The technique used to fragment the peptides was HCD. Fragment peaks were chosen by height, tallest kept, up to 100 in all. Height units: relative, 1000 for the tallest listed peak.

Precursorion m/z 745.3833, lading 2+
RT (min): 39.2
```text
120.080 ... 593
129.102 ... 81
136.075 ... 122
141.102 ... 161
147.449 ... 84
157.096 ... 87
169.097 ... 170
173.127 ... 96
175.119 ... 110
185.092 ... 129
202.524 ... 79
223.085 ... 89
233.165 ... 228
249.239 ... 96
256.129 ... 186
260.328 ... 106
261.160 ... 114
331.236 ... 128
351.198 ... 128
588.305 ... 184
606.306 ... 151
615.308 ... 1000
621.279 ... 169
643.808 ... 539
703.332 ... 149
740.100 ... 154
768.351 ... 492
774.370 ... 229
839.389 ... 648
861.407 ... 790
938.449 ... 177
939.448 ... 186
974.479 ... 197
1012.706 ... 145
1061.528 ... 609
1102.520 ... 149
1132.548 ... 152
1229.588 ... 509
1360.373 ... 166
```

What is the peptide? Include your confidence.
FLPASLSAN[Deamidated]NTPTR
Match probability: 95%

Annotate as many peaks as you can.
120.080 is imm(F), 141.102 is internal PA-28, 169.097 is internal PA, 175.119 is y1, 233.165 is a2, 256.129 is internal PAS, 261.160 is b2, 588.305 is y5, 606.306 is y12-18^2, 615.308 is y12^2, 703.332 is y6, 774.370 is y7, 861.407 is y8, 974.479 is y9, 1061.528 is y10, 1132.548 is y11, 1229.588 is y12

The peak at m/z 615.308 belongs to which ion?
At m/z 615.308: y12^2, corresponding to the last 12 residues (PASLSANNTPTR), charge 2+.